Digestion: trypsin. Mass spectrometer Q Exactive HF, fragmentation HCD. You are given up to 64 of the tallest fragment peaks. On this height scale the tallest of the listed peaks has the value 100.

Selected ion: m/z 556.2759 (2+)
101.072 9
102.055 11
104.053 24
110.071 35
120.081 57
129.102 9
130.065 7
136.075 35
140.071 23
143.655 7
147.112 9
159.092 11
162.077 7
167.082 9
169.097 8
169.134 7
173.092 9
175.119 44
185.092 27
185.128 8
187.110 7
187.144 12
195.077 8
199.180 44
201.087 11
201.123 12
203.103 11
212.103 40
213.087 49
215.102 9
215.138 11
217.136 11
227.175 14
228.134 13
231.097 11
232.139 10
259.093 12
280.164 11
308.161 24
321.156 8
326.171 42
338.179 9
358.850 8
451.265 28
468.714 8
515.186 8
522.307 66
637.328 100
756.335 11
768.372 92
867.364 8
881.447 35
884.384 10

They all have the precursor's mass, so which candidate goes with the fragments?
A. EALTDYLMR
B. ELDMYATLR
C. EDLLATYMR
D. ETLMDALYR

The answer is D, ETLMDALYR.

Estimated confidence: 0.99
Fragment assignments:
a1 102.055
immonium M 104.053
immonium Y 136.075
y1 175.119
int AL 185.128
int TL-CO 187.144
a2 203.103
b2-H2O 213.087
int TL 215.138
b2 231.097
y2-NH3 321.156
b3-H2O 326.171
y2 338.179
y3 451.265
y4 522.307
y5 637.328
y6 768.372
y7 881.447